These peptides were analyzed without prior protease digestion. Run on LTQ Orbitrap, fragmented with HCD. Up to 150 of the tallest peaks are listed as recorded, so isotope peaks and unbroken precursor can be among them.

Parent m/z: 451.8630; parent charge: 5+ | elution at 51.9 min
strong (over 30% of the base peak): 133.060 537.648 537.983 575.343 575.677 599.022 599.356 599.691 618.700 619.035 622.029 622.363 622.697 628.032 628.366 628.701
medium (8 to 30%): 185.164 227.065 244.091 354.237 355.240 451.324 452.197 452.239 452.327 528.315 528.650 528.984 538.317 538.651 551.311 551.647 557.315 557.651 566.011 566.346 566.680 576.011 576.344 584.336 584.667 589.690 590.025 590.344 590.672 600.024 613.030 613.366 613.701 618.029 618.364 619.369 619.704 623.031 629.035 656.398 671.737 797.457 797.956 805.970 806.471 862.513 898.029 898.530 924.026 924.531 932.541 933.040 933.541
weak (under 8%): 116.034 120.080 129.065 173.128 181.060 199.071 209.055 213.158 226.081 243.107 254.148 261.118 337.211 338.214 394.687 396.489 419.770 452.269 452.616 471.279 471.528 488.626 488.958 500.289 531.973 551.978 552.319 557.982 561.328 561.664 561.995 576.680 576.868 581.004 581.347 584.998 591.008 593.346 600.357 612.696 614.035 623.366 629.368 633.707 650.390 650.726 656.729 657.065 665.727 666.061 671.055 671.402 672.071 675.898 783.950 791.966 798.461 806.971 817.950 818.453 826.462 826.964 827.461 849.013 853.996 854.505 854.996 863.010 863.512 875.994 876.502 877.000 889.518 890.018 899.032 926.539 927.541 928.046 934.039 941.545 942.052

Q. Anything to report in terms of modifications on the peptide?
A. The answer is no.

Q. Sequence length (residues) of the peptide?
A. It has 20 residues.

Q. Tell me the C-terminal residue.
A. N, asparagine.

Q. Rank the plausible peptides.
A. IVGGRKARPRQFPFLASIQN - 0.99

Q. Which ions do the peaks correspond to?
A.
y1-NH3 116.034
imm. F 120.080
y1 133.060
a2 185.164
b2 213.158
y2-H2O 243.107
y2-NH3 244.091
y2 261.118
b8++ 419.770
b13+++ 488.626
b13+++ isotope 488.958
b14+++ 537.648
b14+++ isotope 537.983
internal RPRQ 538.317
b15+++ 575.343
b15+++ isotope 575.677
b15+++ 2nd isotope 576.011
b15+++ 3rd isotope 576.344
b16+++ 599.022
b16+++ isotope 599.356
b16+++ 2nd isotope 599.691
b16+++ 3rd isotope 600.024
b17+++ 628.032
b17+++ isotope 628.366
b17+++ 2nd isotope 628.701
b17+++ 3rd isotope 629.035
internal PFLASI 629.368
b18+++ 665.727
b18+++ isotope 666.061
b14-NH3++ 797.457
b14-NH3++ isotope 797.956
b14-NH3++ 2nd isotope 798.461
b14++ 805.970
b14++ isotope 806.471
b14++ 2nd isotope 806.971
b15-NH3++ 853.996
b15-NH3++ isotope 854.505
b15-NH3++ 2nd isotope 854.996
b15++ 862.513
b15++ isotope 863.010
b15++ 2nd isotope 863.512
b16-NH3++ 889.518
b16-NH3++ isotope 890.018
b16++ 898.029
b16++ isotope 898.530
b16++ 2nd isotope 899.032
b17-H2O++ 932.541
b17-H2O++ isotope 933.040
b17-H2O++ 2nd isotope 933.541
b17-H2O++ 3rd isotope 934.039
b17++ 941.545
b17++ isotope 942.052

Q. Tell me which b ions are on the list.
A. b2, b8, b13, b14, b15, b16, b17 and b18.